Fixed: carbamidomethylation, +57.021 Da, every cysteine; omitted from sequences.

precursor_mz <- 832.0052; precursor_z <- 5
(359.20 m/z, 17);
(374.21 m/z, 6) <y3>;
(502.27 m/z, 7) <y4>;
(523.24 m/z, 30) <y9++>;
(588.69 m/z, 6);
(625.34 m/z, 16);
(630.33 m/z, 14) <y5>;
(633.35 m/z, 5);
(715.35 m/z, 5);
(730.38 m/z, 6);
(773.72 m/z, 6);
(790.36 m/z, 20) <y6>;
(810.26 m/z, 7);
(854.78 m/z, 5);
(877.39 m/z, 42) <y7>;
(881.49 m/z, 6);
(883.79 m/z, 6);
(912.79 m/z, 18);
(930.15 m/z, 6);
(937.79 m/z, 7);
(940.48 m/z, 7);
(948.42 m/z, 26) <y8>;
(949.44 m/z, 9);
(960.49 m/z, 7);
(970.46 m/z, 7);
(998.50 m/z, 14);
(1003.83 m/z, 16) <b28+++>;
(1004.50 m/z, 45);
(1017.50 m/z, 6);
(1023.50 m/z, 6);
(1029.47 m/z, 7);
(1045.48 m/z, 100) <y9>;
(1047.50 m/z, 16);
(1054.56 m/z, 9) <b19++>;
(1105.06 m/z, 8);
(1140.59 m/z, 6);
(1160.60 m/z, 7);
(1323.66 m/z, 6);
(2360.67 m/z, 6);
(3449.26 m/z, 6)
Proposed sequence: ALASECAQHLSLPLRYVVVSHTAGSSCNTPASCQQQAR isolated at M+1
Confidence: 60%
Also possible: n/a
Measured neutral mass: 4154.990 Da (M+1 peak)

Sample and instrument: Organism of origin: Homo sapiens. The sample: material: urine; method: MStern blot, Q Exactive, 75 min gradient, DDA. Cleaved with trypsin. Fragmentation was carried out by HCD.